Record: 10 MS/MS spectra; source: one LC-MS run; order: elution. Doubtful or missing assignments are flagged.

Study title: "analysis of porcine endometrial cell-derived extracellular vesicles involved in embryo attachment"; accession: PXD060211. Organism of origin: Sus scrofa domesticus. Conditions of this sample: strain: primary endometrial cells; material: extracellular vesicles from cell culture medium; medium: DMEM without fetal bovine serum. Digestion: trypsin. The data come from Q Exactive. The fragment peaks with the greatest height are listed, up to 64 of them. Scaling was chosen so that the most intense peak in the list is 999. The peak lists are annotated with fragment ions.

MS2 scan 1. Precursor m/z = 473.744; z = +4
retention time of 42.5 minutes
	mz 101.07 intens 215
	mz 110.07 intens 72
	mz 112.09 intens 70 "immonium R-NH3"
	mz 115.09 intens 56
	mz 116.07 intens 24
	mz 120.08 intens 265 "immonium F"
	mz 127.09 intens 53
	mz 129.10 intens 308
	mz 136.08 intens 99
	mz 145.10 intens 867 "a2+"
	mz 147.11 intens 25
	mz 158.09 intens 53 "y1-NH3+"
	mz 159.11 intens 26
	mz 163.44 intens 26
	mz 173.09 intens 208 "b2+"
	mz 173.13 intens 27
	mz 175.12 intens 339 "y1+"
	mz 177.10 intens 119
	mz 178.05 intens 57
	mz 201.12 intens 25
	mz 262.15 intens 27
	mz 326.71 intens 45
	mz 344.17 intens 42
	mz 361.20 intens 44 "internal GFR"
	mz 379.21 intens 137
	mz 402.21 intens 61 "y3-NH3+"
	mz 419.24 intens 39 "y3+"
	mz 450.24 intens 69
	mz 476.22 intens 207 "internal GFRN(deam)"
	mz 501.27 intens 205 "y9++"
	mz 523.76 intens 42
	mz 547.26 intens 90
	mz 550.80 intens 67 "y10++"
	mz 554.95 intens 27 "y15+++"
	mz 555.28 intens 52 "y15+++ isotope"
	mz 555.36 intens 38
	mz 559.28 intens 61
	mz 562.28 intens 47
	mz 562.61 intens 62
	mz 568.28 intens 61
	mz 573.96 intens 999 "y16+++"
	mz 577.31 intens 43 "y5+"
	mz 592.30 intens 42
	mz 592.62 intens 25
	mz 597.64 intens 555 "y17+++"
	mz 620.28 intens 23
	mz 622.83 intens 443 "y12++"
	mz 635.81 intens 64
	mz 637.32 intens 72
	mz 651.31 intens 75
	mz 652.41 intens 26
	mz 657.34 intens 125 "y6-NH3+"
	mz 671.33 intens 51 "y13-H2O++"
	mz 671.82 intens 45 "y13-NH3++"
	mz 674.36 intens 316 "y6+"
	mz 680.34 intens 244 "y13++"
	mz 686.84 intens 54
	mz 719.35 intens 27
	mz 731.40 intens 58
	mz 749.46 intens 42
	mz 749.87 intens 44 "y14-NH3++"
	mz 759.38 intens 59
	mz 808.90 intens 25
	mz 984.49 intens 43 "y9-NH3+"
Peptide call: TAGFRN(deam)GSVGNRPSAPFR
Probability: 0.99
Also possible: nothing close

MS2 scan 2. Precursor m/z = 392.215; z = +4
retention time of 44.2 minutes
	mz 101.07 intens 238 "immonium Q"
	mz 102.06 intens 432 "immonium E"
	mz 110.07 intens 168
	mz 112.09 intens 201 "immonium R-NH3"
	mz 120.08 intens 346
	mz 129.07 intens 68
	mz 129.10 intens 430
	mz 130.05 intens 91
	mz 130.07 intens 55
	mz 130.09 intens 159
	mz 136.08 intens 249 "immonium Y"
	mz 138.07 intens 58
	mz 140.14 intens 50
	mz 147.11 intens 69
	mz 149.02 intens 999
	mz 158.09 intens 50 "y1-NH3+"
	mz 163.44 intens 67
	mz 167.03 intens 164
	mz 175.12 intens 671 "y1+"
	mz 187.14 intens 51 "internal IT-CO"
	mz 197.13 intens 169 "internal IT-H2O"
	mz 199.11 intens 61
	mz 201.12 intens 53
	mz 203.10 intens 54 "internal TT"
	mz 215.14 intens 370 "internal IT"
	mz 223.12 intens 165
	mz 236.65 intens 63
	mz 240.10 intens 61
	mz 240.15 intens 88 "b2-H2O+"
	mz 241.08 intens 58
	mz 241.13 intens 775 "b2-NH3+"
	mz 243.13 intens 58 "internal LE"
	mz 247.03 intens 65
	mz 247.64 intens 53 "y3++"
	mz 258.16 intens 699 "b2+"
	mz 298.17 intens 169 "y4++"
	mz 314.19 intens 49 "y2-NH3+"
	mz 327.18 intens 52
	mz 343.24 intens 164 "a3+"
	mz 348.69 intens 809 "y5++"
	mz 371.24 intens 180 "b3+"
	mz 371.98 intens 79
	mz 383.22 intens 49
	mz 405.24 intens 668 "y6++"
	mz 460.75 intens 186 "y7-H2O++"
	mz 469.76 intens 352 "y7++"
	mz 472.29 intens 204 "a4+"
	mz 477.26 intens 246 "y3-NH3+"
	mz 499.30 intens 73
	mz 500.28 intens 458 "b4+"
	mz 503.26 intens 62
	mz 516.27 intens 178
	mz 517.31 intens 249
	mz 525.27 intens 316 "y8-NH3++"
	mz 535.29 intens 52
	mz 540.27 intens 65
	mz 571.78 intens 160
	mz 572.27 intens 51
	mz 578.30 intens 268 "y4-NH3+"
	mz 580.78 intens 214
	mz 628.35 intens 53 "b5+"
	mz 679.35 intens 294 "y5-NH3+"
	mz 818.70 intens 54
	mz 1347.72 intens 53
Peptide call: TRLEQEITTYRR
Probability: 0.75
Also possible: nothing close

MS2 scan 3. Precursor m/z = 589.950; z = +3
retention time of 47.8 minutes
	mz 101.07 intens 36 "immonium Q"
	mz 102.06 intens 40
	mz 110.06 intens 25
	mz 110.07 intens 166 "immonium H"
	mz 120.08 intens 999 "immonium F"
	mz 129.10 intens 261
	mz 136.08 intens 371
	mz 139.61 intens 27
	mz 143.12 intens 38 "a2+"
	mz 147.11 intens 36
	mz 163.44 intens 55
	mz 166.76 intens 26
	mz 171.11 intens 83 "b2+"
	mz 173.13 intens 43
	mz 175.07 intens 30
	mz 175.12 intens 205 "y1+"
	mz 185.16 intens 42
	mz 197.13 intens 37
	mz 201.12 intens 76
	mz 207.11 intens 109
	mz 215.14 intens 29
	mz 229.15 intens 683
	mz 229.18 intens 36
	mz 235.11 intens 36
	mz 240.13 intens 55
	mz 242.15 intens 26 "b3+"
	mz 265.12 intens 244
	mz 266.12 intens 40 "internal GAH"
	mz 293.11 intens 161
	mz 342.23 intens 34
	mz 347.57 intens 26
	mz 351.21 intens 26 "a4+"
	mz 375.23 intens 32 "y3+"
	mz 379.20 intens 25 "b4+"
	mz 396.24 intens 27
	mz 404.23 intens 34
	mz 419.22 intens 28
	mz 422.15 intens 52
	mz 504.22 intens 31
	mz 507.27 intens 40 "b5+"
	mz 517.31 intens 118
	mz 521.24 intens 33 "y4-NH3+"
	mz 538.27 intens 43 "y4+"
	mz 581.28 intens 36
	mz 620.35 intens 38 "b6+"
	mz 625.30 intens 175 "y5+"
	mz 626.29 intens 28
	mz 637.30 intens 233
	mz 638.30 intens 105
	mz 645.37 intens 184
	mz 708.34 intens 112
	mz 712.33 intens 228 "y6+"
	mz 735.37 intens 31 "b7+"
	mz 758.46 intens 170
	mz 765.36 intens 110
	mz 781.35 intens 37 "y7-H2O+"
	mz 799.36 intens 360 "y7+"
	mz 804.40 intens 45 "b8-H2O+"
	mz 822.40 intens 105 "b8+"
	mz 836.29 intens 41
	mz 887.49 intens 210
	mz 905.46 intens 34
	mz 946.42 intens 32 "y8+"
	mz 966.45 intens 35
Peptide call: LGAHQLDSFSSSM(diox)TVR
Probability: 0.90
Also possible: nothing close

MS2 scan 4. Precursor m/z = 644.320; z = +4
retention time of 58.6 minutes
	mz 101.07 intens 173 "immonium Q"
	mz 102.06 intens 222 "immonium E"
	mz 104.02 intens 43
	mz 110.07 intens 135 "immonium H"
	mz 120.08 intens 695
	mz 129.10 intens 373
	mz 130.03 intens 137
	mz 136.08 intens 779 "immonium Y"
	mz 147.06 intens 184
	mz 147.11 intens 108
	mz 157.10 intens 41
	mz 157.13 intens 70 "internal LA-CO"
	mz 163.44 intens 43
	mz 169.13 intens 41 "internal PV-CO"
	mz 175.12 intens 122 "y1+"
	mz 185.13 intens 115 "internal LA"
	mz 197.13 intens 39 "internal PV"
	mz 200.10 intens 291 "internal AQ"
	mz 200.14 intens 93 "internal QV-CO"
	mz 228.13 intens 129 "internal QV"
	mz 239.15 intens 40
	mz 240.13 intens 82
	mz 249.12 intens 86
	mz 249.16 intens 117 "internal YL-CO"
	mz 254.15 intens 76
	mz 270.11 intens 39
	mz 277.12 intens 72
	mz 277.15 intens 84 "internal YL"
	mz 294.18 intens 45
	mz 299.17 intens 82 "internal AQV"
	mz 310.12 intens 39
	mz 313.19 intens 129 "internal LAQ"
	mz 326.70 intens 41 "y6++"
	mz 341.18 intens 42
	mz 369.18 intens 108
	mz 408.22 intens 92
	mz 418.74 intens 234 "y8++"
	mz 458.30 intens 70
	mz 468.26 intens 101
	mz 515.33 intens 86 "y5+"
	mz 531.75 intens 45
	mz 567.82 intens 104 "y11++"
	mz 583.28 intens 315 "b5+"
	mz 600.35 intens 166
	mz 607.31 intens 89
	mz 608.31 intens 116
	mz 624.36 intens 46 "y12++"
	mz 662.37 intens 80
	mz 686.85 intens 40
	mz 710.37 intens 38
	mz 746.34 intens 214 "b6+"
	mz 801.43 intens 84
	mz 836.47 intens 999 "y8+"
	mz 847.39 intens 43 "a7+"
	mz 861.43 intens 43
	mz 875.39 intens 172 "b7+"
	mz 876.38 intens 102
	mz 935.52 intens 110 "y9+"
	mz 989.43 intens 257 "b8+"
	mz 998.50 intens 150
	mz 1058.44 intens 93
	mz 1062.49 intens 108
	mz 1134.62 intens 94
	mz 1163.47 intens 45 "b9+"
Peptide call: RPVDDYENC[+71.0371]YLAQVPSHAVVAR picked at isotope +1
Probability: 0.90
Also possible: nothing close

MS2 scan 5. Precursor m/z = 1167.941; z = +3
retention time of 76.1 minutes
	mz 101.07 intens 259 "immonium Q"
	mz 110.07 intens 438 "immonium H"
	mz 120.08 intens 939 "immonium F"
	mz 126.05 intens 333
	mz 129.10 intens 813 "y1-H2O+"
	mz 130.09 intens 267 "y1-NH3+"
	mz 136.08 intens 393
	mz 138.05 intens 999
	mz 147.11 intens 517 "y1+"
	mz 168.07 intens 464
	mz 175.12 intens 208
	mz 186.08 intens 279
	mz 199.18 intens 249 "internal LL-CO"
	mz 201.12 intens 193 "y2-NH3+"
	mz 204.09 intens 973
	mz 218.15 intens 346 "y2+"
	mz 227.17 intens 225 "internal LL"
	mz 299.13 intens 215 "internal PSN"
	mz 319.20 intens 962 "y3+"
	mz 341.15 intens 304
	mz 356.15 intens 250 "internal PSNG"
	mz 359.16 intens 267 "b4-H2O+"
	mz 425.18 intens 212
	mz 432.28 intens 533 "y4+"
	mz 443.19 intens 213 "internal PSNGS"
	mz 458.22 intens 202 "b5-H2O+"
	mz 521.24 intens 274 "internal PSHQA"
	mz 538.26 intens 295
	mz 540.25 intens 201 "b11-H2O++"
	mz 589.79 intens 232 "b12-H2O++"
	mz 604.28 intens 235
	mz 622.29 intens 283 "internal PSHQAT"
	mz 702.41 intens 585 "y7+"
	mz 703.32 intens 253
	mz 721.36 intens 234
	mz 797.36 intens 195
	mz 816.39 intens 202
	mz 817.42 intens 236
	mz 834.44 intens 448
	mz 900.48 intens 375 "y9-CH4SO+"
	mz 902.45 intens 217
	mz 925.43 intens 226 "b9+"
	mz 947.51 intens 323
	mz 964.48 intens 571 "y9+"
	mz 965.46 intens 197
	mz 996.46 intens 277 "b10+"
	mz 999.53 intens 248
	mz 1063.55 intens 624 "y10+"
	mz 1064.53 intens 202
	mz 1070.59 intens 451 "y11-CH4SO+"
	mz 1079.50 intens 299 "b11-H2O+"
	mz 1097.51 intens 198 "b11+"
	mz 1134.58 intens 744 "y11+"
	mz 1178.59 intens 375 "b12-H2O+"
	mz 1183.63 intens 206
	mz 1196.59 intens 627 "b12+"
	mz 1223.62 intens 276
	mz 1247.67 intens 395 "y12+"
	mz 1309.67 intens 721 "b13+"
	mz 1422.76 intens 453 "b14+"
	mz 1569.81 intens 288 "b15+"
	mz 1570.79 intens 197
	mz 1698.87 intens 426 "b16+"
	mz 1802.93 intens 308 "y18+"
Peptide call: STSTVPSHQATVLLFEPSNGSLLAVM(ox)DGNVITAK picked at isotope +1
Probability: 0.80
Also possible: STSTVPSHQATVLLFEPSN(deam)GSLLAVM(ox)DGNVITAK - 0.20
A deamidated peptide is hard to tell from a heavier isotope of the unmodified one.

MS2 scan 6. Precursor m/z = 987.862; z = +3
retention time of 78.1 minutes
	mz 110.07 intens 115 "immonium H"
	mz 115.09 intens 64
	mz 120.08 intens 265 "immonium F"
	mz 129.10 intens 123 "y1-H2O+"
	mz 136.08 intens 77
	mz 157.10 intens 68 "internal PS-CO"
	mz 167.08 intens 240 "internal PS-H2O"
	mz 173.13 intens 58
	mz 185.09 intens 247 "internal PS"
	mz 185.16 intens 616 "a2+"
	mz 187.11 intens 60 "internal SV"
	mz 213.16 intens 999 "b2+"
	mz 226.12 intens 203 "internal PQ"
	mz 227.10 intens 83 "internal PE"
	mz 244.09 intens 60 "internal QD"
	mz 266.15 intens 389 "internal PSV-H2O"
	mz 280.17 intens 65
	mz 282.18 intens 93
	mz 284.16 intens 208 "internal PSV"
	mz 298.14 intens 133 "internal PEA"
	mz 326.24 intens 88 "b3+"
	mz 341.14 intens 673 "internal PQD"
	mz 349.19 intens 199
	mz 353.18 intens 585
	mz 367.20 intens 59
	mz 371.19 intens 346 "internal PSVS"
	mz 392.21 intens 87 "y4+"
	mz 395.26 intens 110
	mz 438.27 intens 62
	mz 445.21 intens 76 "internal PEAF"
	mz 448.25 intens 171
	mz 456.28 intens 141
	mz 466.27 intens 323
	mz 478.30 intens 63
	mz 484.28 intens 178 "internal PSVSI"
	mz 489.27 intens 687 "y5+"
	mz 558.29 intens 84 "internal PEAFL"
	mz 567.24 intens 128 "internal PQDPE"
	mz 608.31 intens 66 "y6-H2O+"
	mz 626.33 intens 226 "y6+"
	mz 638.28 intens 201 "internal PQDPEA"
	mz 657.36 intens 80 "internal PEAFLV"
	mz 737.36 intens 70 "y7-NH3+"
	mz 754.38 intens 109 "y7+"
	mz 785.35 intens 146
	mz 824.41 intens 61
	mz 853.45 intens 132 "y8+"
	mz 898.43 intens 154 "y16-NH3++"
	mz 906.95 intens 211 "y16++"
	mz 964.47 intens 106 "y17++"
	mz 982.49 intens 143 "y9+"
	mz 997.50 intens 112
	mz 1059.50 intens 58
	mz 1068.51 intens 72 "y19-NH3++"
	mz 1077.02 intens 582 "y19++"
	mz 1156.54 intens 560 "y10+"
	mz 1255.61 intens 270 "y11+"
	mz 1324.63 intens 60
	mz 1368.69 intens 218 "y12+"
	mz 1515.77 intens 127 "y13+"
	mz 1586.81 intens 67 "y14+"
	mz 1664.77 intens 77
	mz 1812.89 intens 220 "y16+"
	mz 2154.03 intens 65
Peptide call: VLLPSVSIPQDPEAFLVC[+71.0371]EVQHPSGTK
Probability: 0.90
Also possible: nothing close

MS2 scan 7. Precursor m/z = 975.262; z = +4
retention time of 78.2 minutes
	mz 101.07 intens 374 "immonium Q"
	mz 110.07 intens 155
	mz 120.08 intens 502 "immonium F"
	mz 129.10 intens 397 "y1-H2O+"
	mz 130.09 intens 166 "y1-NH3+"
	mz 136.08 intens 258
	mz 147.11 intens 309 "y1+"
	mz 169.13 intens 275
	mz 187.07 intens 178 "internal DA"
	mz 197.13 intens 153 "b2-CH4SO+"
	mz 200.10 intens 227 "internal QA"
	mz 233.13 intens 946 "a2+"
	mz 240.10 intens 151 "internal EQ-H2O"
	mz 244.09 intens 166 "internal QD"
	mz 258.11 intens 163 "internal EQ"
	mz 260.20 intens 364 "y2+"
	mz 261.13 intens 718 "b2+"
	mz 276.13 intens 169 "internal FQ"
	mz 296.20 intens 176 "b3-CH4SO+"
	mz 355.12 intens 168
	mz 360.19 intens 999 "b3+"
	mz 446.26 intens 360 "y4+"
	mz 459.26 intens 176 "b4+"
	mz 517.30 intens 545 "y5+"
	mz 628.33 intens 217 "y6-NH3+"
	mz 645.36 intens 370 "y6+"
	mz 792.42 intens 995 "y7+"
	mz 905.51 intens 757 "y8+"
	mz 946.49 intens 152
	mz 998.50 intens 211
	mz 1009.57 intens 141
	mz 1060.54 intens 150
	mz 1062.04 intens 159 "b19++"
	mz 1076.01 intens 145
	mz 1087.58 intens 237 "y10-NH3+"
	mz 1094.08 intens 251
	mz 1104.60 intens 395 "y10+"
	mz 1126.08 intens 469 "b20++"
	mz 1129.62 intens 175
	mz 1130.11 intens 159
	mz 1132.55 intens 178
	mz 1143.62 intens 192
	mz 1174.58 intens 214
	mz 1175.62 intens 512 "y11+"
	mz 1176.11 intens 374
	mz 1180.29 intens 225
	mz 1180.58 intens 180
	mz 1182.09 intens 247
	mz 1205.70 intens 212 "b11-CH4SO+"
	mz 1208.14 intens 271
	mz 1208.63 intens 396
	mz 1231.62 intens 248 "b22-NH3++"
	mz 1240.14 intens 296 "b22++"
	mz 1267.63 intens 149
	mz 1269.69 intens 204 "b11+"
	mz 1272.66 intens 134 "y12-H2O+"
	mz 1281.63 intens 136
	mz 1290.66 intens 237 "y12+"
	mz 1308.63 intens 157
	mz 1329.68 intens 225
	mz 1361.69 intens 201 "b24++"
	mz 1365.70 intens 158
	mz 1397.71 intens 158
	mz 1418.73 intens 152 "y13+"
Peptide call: M(ox)LVVLLQANRDPDGRIDEAQVEQDAQALFQAGELK picked at isotope +1
Probability: 0.90
Also possible: nothing close

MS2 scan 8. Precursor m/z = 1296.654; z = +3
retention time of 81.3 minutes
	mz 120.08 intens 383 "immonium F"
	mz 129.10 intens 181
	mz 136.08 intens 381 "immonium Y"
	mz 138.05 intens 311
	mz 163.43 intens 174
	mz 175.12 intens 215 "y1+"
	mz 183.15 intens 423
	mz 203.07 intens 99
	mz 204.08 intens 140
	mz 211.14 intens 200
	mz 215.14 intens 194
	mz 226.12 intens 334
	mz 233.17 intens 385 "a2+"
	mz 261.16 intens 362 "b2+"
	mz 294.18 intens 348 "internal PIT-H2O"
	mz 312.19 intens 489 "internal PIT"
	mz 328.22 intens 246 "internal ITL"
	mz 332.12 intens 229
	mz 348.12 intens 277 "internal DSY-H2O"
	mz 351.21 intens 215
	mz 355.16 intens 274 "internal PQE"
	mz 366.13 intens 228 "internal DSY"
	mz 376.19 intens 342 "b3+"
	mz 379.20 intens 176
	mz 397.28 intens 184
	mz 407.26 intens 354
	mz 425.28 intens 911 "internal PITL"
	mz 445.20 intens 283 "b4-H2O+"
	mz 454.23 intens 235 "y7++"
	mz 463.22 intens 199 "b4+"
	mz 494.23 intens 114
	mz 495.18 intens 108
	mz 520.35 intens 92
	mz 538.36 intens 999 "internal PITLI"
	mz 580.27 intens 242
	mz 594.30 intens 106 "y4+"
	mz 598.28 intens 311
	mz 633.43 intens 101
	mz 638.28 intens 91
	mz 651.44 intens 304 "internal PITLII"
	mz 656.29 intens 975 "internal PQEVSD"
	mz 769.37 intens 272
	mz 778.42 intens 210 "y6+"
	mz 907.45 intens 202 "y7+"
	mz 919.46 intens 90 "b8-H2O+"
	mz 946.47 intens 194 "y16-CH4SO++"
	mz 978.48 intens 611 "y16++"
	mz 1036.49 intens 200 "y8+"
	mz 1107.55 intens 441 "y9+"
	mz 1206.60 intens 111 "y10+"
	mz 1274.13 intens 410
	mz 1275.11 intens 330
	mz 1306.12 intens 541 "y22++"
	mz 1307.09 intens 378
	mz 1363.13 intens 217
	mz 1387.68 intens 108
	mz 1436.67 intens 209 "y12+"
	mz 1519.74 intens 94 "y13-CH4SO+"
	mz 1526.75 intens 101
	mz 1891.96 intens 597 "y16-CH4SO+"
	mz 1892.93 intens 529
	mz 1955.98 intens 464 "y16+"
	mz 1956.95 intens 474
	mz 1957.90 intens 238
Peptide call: LFDSYPITLIIPQEVSDPKFM(ox)ETVAEEALQQYR picked at isotope +1
Probability: 0.90
Also possible: nothing close

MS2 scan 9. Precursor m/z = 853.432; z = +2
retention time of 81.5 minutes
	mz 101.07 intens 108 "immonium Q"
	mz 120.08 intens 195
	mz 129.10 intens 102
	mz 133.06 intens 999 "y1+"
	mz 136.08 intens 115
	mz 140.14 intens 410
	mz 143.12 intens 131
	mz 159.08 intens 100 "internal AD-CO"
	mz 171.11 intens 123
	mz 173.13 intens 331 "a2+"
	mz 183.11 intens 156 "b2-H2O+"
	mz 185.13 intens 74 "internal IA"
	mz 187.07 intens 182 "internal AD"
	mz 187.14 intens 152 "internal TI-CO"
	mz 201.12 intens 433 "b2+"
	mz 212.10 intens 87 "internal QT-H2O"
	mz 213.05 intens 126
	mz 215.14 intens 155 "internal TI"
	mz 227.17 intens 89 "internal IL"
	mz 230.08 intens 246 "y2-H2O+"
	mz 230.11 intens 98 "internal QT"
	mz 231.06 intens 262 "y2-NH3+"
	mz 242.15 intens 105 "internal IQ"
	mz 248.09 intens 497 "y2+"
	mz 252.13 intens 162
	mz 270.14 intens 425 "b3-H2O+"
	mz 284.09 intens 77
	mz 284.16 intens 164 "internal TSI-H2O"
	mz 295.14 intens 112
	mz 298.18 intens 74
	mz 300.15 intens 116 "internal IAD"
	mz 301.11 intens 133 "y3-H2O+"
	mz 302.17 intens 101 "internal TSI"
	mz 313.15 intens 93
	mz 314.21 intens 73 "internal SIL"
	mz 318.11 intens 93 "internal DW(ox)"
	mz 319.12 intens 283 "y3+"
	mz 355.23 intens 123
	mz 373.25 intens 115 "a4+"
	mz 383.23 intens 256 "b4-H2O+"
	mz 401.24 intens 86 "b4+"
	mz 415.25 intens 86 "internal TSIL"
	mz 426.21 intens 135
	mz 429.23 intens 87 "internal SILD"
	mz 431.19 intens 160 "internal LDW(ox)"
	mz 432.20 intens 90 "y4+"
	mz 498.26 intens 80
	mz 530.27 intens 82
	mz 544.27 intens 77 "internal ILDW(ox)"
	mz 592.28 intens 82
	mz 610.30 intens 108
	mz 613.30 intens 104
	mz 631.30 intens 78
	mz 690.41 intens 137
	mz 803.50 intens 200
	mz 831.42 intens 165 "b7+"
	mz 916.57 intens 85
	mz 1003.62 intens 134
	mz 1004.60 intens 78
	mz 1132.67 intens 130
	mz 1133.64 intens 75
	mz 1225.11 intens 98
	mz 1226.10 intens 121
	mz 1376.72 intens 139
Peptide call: VTSILDW(ox)IQTTIADN
Probability: 0.70
Also possible: nothing close

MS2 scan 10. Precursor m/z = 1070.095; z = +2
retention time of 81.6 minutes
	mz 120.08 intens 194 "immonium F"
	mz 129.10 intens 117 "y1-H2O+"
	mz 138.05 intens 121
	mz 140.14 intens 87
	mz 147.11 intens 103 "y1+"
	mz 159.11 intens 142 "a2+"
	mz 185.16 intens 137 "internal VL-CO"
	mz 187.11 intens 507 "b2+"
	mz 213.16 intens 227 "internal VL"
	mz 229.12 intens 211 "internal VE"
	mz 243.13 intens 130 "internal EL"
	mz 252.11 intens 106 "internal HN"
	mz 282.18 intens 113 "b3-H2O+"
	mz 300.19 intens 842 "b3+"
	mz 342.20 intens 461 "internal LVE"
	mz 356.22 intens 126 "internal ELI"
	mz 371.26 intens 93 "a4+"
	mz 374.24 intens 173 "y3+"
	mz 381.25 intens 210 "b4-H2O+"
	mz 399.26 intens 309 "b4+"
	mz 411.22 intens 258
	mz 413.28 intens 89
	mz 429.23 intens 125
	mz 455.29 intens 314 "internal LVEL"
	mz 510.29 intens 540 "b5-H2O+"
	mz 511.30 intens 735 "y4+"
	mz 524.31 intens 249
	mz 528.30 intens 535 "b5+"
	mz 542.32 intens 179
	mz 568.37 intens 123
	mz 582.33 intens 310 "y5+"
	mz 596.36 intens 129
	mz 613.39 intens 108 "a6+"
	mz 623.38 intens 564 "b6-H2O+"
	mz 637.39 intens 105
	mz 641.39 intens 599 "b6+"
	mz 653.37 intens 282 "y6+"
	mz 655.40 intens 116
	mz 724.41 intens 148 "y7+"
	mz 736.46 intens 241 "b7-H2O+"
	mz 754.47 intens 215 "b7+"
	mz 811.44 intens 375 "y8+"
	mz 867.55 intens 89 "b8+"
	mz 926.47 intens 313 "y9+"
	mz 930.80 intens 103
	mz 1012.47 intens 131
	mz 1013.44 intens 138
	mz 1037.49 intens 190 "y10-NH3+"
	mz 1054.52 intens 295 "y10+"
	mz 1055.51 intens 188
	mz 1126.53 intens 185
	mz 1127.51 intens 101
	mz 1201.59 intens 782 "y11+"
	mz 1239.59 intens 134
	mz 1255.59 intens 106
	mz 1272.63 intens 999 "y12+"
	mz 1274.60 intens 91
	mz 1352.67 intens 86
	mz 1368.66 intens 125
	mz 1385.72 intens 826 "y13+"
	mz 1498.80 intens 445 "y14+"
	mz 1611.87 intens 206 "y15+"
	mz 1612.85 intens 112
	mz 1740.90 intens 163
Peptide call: SVLVELILAFQDSAAAHNLK
Probability: 0.99
Also possible: nothing close